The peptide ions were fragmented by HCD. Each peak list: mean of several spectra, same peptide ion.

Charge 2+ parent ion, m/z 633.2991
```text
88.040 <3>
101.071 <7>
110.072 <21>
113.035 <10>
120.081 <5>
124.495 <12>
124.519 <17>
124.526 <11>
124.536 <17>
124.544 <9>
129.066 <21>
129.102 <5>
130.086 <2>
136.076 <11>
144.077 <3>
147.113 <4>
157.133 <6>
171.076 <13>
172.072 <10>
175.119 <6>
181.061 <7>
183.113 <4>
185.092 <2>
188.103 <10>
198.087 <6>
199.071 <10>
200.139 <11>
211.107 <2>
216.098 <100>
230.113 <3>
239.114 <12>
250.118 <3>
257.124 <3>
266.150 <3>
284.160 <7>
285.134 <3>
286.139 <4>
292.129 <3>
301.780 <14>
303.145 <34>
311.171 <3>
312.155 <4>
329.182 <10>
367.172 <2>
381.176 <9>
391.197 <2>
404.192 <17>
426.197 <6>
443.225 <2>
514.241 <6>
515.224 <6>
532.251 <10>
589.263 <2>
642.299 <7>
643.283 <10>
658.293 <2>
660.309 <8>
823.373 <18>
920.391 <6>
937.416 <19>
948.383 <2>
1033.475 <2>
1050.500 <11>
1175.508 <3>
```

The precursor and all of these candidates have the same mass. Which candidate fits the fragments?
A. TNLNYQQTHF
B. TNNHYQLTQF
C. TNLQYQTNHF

Selected: A, TNLNYQQTHF. Matched fragment ions of the b and y series: 10 for A, 2 for B and 5 for C.

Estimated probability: 99%
Fragment assignments: 303.145 y2, 404.192 y3, 532.251 y4, 660.309 y5, 823.373 y6, 937.416 y7, 1050.500 y8, 216.098 b2, 329.182 b3, 443.225 b4, 285.134 y2-18, 514.241 y4-18, 515.224 y4-17, 642.299 y5-18, 643.283 y5-17, 920.391 y7-17, 1033.475 y8-17, 198.087 b2-18, 199.071 b2-17, 311.171 b3-18, 312.155 b3-17, 426.197 b4-17, 589.263 b5-17, 188.103 a2, 230.113 int QT, 239.114 int TH, 257.124 int QQ, 292.129 int YQ, 367.172 int QTH, 391.197 int LNY, 101.071 immonium Q, 110.072 immonium H, 120.081 immonium F, 136.076 immonium Y